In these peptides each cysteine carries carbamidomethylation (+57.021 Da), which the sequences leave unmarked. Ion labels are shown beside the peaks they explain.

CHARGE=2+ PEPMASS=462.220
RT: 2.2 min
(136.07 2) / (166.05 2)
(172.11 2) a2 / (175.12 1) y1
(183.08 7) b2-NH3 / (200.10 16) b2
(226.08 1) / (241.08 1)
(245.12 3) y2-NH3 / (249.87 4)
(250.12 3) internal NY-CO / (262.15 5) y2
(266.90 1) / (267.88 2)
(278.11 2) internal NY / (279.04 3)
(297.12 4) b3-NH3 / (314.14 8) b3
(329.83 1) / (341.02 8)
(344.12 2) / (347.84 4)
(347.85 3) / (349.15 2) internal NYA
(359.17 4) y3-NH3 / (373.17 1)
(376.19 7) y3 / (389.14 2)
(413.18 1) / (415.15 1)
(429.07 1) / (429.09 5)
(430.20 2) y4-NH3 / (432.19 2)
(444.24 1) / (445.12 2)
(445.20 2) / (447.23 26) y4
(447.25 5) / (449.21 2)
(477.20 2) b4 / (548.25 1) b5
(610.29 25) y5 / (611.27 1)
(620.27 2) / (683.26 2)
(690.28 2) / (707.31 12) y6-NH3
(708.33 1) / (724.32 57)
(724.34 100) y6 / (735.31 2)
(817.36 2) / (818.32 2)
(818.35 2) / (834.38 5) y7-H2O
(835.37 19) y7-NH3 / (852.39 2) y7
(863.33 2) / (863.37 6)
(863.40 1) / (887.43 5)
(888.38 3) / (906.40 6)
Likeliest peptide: AQNYANSR
Match confidence: 0.99
Modifications: none
Calculated monoisotopic mass: 922.4257 Da
Explained intensity: 62%
Neutral mass: 922.425 Da

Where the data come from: Proteins were subjected to digestion with trypsin. The instrument used was TripleTOF 5600.